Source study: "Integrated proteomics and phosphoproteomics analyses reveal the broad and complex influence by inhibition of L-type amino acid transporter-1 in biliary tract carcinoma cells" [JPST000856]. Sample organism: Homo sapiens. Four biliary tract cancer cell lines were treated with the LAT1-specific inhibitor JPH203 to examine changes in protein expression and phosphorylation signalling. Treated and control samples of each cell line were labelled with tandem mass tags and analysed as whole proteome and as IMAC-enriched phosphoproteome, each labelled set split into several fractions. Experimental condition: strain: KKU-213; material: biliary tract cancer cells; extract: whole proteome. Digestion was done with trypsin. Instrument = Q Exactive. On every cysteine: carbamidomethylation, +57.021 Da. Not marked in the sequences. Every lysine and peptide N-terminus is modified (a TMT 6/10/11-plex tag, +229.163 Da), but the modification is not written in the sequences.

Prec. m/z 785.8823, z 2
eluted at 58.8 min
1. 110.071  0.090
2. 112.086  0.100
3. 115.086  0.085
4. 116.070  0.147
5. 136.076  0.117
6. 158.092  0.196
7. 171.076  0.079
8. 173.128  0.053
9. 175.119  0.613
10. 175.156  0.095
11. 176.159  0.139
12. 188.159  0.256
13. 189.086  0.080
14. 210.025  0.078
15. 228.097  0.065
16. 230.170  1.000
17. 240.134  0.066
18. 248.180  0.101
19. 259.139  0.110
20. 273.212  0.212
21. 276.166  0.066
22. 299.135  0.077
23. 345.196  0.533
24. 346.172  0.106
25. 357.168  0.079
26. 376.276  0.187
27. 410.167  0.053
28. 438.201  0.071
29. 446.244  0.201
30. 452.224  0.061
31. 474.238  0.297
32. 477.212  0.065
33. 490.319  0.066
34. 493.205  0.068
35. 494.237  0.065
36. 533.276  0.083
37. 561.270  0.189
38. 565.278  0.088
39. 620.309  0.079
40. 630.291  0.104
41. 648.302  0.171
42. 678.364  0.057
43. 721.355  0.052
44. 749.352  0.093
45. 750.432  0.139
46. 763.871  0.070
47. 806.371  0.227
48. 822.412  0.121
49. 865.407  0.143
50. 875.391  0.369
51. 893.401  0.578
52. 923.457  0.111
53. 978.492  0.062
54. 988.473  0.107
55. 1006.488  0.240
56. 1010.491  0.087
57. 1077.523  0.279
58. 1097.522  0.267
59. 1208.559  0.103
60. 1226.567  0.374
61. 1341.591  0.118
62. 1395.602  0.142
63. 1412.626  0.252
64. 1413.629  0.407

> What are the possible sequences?
DESSTGSLAMSTR (prob. 99%)

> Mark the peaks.
y1: 175.119
y2: 276.166
y4: 494.237
y5: 565.278
y6: 678.364
y8: 822.412
y9: 923.457
y10: 1010.491
y11: 1097.522
y12: 1226.567
b1: 345.196
b2: 474.238
b3: 561.270
b4: 648.302
b5: 749.352
b6: 806.371
b7: 893.401
b8: 1006.488
b9: 1077.523
b10: 1208.559
y1-NH3: 158.092
y2-NH3: 259.139
y3-NH3: 346.172
y4-NH3: 477.212
b4-H2O: 630.291
b7-H2O: 875.391
b8-H2O: 988.473
a2: 446.244
a3: 533.276
a4: 620.309
a5: 721.355
a7: 865.407
a8: 978.492
int. ST-H2O: 171.076
int. ST: 189.086
imm R-NH3: 112.086
whole tag: 230.170

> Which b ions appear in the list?
b1, b2, b3, b4, b5, b6, b7, b8, b9 and b10.

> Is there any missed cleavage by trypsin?
Zero missed sites.